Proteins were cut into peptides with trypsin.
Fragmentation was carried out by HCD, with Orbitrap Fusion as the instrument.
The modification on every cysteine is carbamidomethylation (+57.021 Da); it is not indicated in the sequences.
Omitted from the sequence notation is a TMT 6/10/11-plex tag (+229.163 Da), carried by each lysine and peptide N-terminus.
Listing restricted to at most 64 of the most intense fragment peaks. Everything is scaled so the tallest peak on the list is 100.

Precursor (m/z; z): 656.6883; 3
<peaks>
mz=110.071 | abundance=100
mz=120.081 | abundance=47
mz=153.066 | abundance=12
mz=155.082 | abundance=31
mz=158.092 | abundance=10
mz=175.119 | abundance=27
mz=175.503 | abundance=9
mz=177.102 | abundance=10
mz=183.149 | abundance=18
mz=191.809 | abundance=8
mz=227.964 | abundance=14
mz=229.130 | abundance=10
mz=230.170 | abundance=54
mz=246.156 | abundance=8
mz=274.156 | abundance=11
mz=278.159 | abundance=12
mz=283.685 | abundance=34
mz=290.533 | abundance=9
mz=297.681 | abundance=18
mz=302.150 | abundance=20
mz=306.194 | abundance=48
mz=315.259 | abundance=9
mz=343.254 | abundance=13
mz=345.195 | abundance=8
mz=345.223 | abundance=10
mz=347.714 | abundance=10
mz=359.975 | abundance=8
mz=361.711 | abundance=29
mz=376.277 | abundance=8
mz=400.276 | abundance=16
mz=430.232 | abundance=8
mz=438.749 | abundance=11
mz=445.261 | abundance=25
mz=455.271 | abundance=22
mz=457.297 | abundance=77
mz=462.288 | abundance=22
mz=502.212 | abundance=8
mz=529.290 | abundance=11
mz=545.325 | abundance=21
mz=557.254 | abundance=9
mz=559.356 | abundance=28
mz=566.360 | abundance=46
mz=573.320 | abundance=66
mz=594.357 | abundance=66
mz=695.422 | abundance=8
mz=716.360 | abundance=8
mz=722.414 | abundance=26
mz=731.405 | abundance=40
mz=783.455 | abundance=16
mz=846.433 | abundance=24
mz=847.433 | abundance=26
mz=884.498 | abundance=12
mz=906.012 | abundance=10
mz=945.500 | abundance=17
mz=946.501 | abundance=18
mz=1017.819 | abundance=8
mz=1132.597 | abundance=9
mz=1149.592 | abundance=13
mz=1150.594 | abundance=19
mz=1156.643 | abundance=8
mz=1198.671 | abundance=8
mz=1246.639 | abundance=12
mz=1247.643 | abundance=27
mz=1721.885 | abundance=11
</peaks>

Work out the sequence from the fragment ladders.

A precursor at m/z 656.6883 with charge 3+ means a neutral mass of 1967.043 Da.

y ladder from the C-terminus, baseline water + proton = 19.018:
y1 175.119: +156.101 = R
y2 246.156: +71.037 = A
y3 345.223: +99.067 = V
y5 559.356: +214.133 = possibly L/I + T (order not shown)
y7 731.405: +172.049 = possibly D + G (order not shown)
y8 846.433: +115.028 = D
y9 945.500: +99.067 = V
y11 1149.592: +204.092 = possibly F + G (order not shown)
y12 1246.639: +97.047 = P
Intact peptide (MH+) less the final y ion: 721.41 = a gap, not read here

Beginning at a proton (1.007), read the b ions from the N-terminus:
b1 343.254: +342.247 = L/I with the terminal +229.16
b2 400.276: +57.022 = G
b3 457.297: +57.021 = G
b4 594.357: +137.060 = H
b5 722.414: +128.057 = Q

From these steps alone: LGGHQP[204.092 Da]VD[172.049 Da][214.133 Da]VAR. L stands for leucine or isoleucine, which have the same mass.

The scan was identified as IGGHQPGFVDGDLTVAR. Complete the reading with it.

204.092: GF, 204.090 by calculation
172.049: GD, 172.048 by calculation
214.133: LT, 214.132 by calculation
The peptide's calculated mass is 1967.043 Da.

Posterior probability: 0.99
Peak labels: y1 (175.12); y2 (246.16); y3 (345.22); y5 (559.36); y7 (731.41); y8 (846.43); y9 (945.50); y11 (1149.59); y12 (1246.64); b1 (343.25); b2 (400.28); b3 (457.30); b4 (594.36); b4++ (297.68); b5 (722.41); b5++ (361.71); b7++ (438.75); y1-NH3 (158.09); y2-NH3 (229.13); b7-NH3++ (430.23); a1 (315.26); a4 (566.36); int. PG (155.08); int. PGF (302.15); imm H (110.07); imm F (120.08); whole tag (230.17); y8 iso1 (847.43); y9 iso1 (946.50)